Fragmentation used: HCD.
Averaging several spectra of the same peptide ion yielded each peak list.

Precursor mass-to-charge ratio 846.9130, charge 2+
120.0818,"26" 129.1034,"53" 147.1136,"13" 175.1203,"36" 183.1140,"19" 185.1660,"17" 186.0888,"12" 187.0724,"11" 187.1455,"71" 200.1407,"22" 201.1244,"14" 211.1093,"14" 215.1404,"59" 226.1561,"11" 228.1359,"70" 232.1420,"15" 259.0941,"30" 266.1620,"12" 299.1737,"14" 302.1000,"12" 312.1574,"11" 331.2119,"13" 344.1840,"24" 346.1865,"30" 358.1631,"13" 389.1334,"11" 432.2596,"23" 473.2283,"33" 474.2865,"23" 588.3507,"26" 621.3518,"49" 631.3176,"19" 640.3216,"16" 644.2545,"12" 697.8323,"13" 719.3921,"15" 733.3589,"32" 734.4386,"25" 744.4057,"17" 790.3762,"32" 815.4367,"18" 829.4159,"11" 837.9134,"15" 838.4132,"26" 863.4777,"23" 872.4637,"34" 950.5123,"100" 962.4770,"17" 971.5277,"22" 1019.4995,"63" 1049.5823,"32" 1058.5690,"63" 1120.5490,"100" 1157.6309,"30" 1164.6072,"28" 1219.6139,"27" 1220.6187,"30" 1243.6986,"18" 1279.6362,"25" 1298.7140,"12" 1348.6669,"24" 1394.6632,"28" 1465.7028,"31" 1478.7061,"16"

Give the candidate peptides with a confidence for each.
LNADDDVSEIFKNGR
Estimated confidence: near certain

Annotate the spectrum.
120.0818: immonium F, 175.1203: y1, 186.0888: internal NA, 187.0724: internal AD, 200.1407: a2, 211.1093: b2-NH3, 228.1359: b2, 232.1420: y2, 299.1737: b3, 302.1000: internal ADD, 346.1865: y3, 474.2865: y4, 621.3518: y5, 631.3176: y11-H2O²⁺, 640.3216: y11²⁺, 644.2545: b6, 697.8323: y12²⁺, 733.3589: y13²⁺, 734.4386: y6, 790.3762: y14²⁺, 837.9134: p-H2O²⁺, 838.4132: p-NH3²⁺, 863.4777: y7, 950.5123: y8, 1049.5823: y9, 1164.6072: y10, 1279.6362: y11, 1394.6632: y12, 1465.7028: y13

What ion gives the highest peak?
m/z 950.5123 is assigned as y8, that is, the last 8 residues (SEIFKNGR), charge 1+.

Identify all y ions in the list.
y1, y2, y3, y4, y5, y6, y7, y8, y9, y10, y11, y12, y13 and y14.

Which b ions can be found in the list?
b2, b3 and b6.

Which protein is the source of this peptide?
Anaerobic ribonucleoside-triphosphate reductase (nrdD, P28903), residues 470 to 484.